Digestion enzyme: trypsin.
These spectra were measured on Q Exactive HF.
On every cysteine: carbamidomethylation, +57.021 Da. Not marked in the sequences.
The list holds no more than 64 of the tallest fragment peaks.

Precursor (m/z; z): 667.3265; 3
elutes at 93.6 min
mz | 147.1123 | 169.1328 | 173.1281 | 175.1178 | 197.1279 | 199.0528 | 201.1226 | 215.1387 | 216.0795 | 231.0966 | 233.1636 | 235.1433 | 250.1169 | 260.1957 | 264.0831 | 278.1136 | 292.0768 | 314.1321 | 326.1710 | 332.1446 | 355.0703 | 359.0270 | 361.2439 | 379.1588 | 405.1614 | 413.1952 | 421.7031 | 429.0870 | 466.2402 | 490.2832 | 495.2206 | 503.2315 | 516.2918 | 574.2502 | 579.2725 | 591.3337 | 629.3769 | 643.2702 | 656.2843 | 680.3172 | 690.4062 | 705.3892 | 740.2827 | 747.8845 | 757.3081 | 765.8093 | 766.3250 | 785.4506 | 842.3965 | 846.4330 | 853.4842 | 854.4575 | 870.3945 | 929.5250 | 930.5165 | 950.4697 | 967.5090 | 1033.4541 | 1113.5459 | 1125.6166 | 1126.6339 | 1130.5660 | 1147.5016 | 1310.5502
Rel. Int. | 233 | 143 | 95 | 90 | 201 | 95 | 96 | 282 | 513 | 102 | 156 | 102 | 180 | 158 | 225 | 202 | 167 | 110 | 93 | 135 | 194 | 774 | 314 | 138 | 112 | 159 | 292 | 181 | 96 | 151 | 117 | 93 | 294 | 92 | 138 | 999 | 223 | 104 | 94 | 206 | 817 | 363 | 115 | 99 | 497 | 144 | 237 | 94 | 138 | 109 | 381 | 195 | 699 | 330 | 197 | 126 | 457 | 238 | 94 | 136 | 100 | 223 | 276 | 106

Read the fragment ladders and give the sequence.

The 3+ precursor ion, m/z 667.3265, has neutral mass 1998.958 Da.

Series: y; read from: C-terminus; start: water plus a proton (19.018):
y1 147.1123: +128.0945 = K
y2 260.1957: +113.0834 = L/I
y3 361.2439: +101.0482 = T
y4 490.2832: +129.0393 = E
y5 591.3337: +101.0505 = T
y6 690.4062: +99.0725 = V
y8 967.5090: +277.1028 = a gap (could be N + Y, in either order)
y9 1130.5660: +163.0570 = Y
What remains between the final y ion and the whole peptide (MH+)? 869.40 = a gap, not read here

Starting from a proton (1.007), the b series reads from the N-terminus:
b2 292.0768: +291.0695 = a gap (could be C(+57.02) + M, in either order)
b3 405.1614: +113.0846 = L/I
b5 643.2702: +238.1088 = a gap (could be H + T, in either order)
b ion 757.3081: +114.0379 = maybe N, or G + G
b ion 870.3945: +113.0864 = L/I
b ion 1033.4541: +163.0596 = Y
b ion 1147.5016: +114.0475 = N
b ion 1310.5502: +163.0486 = Y

That gives [291.0695]L[238.1088][114.0379]LYNYVTETLK; these steps do not settle the rest. Each L may be isoleucine.

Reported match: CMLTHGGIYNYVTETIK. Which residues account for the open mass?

291.0695 Da is C[+57.0215]M, whose residues add up to 291.071.
238.1088 Da is TH, whose residues add up to 238.107.
114.0379 Da is GG, whose residues add up to 114.043.
Calculated mass 1998.954 Da; observed 1998.958 Da.

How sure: 99%
Matched peaks:
- 147.1123: y1+
- 173.1281: internal-VT-CO
- 197.1279: internal-LT-H2O
- 201.1226: internal-VT
- 215.1387: internal-LT
- 231.0966: internal-TE
- 250.1169: internal-YN-CO
- 260.1957: y2+
- 264.0831: a2+
- 278.1136: internal-YN
- 292.0768: b2+
- 314.1321: internal-TET-H2O
- 332.1446: internal-TET
- 361.2439: y3+
- 379.1588: b7++
- 405.1614: b3+
- 490.2832: y4+
- 574.2502: b10++
- 591.3337: y5+
- 643.2702: b5+
- 690.4062: y6+
- 747.8845: y13++
- 757.3081: b7+
- 842.3965: a8+
- 846.4330: y15-NH3++
- 870.3945: b8+
- 950.4697: y8-NH3+
- 967.5090: y8+
- 1033.4541: b9+
- 1113.5459: y9-NH3+
- 1130.5660: y9+
- 1147.5016: b10+
- 1310.5502: b11+